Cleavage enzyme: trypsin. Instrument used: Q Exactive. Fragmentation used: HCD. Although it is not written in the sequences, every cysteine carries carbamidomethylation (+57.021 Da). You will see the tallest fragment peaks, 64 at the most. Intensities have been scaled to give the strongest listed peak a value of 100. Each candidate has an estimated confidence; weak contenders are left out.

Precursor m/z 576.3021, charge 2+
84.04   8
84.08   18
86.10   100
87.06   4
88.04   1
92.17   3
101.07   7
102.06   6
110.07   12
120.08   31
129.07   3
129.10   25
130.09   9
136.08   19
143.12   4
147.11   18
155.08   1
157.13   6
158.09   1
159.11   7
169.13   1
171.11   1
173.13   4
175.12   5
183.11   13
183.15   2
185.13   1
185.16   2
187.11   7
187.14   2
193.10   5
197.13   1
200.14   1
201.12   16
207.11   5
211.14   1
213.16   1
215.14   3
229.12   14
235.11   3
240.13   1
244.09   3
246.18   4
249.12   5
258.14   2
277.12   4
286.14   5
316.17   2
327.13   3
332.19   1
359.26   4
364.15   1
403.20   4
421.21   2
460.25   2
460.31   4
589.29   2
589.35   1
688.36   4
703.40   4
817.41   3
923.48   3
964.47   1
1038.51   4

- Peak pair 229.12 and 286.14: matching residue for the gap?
  Observed 57.02, residue mass 57.02, matched to glycine (G).

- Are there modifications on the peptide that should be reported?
  Modifications to report: none.

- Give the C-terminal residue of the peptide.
  K, lysine.

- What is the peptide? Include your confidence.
  LDGYNETLVK
Match confidence: high, 99%

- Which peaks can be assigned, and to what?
  84.04	imm. E-H2O
84.08	imm. K-NH3
86.10	imm. L/I
87.06	imm. N
88.04	imm. D
102.06	imm. E
129.10	y1-H2O
130.09	y1-NH3
136.08	imm. Y
147.11	y1
185.16	int. LV-CO
187.14	int. TL-CO
197.13	int. TL-H2O
201.12	a2
213.16	int. LV
215.14	int. TL
229.12	b2
244.09	int. NE
246.18	y2
258.14	a3
286.14	b3
359.26	y3
460.31	y4
589.35	y5
703.40	y6
923.48	y8
1038.51	y9

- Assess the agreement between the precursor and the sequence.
  By calculation the m/z is 576.3008, which means an error of +2.3 ppm.

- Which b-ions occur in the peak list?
  b2 and b3.